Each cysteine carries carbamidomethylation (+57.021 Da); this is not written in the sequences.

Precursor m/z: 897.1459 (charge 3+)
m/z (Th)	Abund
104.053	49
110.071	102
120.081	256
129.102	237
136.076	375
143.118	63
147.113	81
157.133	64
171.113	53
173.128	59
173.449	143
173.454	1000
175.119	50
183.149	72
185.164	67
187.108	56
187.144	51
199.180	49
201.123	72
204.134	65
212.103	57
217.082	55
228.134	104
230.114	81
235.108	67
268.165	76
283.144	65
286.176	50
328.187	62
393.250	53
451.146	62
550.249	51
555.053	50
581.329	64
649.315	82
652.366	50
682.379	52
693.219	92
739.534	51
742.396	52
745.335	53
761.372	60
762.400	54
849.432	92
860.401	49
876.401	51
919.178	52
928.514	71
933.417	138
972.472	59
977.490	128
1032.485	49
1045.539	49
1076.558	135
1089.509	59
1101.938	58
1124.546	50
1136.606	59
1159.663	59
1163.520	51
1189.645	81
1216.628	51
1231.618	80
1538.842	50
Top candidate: TQTSLTEINATINIIVQSIVNSSDK
Reliability: probable, 90%
Theoretical neutral mass: 2688.4182 Da; Matched intensity: 19%; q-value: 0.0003; Precursor neutral mass: 2688.416 Da; Order taken from the database: T1-Q2, T3-E7, I8-I14, N21-D24
Explained peaks: 147.113 is y1 +K; 550.249 is y5; 649.315 is y6 +V; 762.400 is y7 +I; 849.432 is y8 +S; 977.490 is y9 +Q; 1076.558 is y10 +V; 1189.645 is y11 +I; 230.114 is b2 +TQ; 761.372 is b7; 129.102 is y1-18; 212.103 is b2-18

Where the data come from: Species listed for the study: Sulfurospirillum multivorans and Sulfurospirillum cavolei NBRC 109482. Experimental condition: material: cells; extract: crude extract, short SDS gel cleanup. The sample was digested using trypsin. How were the spectra acquired? On Orbitrap Fusion, using HCD.